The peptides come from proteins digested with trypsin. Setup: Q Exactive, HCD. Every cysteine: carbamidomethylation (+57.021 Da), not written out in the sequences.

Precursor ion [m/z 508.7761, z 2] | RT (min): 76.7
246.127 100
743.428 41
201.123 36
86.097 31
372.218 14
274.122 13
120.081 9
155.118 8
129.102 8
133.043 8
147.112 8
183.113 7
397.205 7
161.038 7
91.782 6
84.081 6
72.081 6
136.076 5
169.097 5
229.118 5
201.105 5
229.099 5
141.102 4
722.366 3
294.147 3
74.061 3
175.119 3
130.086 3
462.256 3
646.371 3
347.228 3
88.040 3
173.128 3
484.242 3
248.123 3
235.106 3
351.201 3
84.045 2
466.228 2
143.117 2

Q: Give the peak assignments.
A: y1 at 147.112, y3 at 347.228, y4 at 462.256, y6 at 646.371, y7 at 743.428, y7^2 at 372.218, b2 at 274.122, y1-18 at 129.102, y1-17 at 130.086, a1 at 133.043, a2 at 246.127, internal PA-28 at 141.102, internal PA at 169.097, internal SL-28 at 173.128, internal SL-18 at 183.113, internal SL at 201.123, internal LD at 229.118, internal PALD at 397.205, internal PALDS at 484.242, imm. K-17 at 84.081, imm. L/I at 86.097, imm. D at 88.040

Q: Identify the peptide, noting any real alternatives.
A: CIPALDSLK
Confidence: 99%

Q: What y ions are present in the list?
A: y1, y3, y4, y6 and y7.

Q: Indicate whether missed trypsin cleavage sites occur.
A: Count: 0.

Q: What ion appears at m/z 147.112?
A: The peak at m/z 147.112 is assigned to y1, which represents the last residue (K), charge 1+.